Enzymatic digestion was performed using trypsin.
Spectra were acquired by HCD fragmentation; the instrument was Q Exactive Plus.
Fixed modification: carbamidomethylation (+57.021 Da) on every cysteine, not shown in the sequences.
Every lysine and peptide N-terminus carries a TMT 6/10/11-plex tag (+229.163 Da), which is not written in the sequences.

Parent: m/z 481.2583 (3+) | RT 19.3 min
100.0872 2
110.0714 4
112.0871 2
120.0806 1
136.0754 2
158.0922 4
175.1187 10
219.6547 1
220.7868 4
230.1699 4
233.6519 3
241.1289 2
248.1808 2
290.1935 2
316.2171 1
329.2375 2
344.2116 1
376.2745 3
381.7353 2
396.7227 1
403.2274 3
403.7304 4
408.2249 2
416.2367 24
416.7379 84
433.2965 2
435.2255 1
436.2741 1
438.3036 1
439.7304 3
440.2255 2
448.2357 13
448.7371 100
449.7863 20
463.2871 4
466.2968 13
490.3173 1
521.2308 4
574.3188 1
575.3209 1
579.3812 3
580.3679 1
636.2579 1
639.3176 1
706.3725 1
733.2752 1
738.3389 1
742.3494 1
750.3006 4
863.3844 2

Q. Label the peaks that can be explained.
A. 175.1187 y(1) +R | 521.2308 y(5) | 636.2579 y(6) +N(deam) | 750.3006 y(7) +N | 863.3844 y(8) +L | 329.2375 b(1) +V | 466.2968 b(2) +H | 233.6519 b(2)^2 | 579.3812 b(3) +I | 290.1935 b(3)^2 | 158.0922 y(1)-17 | 733.2752 y(7)-17 | 438.3036 a(2) | 110.0714 immonium H | 112.0871 immonium R-17 | 230.1699 intact tag

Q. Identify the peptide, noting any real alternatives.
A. VHILNN(deam)GSSDR
Certainty: 99%
Runners-up: -

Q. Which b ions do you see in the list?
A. b1, b2 and b3.